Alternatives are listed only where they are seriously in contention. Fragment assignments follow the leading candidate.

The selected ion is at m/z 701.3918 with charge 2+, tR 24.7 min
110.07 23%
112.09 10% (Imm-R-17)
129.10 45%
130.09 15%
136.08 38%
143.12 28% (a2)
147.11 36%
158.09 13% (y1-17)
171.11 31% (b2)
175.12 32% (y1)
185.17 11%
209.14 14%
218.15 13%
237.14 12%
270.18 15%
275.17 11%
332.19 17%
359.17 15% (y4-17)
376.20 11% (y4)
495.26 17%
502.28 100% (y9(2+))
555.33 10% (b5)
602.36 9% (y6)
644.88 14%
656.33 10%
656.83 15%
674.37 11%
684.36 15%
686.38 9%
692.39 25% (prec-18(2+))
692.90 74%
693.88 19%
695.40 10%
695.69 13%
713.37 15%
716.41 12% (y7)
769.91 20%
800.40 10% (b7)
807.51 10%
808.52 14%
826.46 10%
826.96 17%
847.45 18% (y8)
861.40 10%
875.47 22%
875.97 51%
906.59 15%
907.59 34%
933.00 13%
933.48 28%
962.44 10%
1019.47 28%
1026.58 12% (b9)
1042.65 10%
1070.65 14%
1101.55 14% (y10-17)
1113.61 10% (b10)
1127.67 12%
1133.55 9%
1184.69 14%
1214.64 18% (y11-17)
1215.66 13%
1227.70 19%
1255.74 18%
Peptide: AVLDRMNLLSGGR
Match confidence: confident
Molecular formula: C58H104N20O18S | Monoisotopic mass: 1400.7558 Da | Error: +9.4 ppm | Share of listed intensity explained: 31% | Cleavages seen: 8 of 12 | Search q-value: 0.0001 | Species: Acididesulfobacillus acetoxydans | Measured neutral mass: 1400.769 Da | Order not fixed by the main ion series: A1-V2, L3-D4
Another precursor seems to contribute: LPIRDVLVYGGAK/2 at m/z 700.92, with 147.11: y1; 218.15: y2; 275.17: y3; 332.19: y4; 495.26: y5; 807.51: b7

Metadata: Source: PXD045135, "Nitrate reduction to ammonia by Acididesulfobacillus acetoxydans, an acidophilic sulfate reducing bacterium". Taxonomy: Acididesulfobacillus acetoxydans. Recorded for this sample: strain: DSM 29876; material: cells; medium: anoxic basal medium with glycerol and yeast extract; time: mid-exponential phase; treatment: sulfate as electron acceptor (20 mM sulfate). Protease: trypsin. For these measurements the instrument was Orbitrap Exploris 480 and fragmentation was done by HCD.